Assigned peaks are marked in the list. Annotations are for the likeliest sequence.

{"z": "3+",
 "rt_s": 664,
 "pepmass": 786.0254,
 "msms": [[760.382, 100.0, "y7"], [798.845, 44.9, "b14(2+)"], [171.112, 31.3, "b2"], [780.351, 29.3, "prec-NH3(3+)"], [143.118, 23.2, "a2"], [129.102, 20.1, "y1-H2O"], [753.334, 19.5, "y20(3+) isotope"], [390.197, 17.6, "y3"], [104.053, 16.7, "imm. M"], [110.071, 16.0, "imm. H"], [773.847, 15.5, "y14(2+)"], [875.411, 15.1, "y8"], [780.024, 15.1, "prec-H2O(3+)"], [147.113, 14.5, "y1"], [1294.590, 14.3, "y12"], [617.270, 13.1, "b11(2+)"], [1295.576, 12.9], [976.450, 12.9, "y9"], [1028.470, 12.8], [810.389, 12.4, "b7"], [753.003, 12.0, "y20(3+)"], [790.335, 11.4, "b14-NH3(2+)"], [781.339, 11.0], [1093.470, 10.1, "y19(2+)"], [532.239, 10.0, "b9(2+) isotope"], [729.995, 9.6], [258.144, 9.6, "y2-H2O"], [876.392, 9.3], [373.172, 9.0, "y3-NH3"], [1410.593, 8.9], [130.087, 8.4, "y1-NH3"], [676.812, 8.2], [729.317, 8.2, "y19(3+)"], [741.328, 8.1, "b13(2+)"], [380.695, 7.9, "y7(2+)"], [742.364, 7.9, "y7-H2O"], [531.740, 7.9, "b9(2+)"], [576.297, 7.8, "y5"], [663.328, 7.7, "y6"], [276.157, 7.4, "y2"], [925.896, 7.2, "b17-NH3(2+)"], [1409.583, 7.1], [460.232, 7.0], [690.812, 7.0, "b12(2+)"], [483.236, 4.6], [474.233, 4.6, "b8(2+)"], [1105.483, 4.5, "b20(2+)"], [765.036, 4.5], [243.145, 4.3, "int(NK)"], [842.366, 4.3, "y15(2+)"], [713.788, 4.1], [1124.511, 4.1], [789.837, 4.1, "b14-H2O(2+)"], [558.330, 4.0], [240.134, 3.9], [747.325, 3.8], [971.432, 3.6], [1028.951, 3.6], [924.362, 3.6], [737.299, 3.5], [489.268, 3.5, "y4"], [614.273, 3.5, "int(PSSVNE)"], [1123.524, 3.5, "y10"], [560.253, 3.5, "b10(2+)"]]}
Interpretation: VAMNKEHHN[Deamidated]GNFTDPSSVNEK [99%]
Molecular formula: C98H150N30O36S; Mass error: -0.3 ppm; Explained intensity: 83%; Protein: Vacuole membrane protein 1 (VMP1, Q96GC9); Position in protein: 13-33; Measured neutral mass: 2355.054 Da; Order not fixed by the main ion series: M3-E6

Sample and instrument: The specimen is from Homo sapiens. The proteins were cleaved with trypsin. The data were collected using HCD fragmentation.